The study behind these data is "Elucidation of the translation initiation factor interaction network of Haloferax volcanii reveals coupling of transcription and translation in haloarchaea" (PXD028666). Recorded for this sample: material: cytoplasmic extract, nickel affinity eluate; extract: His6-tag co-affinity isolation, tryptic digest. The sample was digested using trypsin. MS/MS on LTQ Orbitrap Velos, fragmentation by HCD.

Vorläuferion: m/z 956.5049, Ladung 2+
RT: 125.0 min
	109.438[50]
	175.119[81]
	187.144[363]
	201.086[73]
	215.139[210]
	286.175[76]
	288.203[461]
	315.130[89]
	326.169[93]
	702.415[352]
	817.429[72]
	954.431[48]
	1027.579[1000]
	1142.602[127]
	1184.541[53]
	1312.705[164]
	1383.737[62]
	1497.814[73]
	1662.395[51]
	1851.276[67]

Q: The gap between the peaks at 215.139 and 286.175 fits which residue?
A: Between the peaks lies a gap of 71.036, matching alanine (A), for which the residue mass is 71.037.

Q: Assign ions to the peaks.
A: 175.119 is y1+ +R | 288.203 is y2+ +L | 702.415 is y6+ | 817.429 is y7+ +D | 1027.579 is y9+ +PI | 1142.602 is y10+ +D | 1312.705 is y12+ +GL | 1383.737 is y13+ +A | 215.139 is b2+ +TL | 286.175 is b3+ +A | 187.144 is a2+ | 201.086 is int. AE | 315.130 is int. AEN | 326.169 is int. LDP

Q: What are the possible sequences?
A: TLAENAGLDPIDSLVDLR (99%)

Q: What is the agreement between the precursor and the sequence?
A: The calculated m/z is 956.5047, so the error is +0.2 ppm.

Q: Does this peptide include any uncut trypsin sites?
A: Missed cleavages: none.

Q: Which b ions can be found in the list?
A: b2 and b3.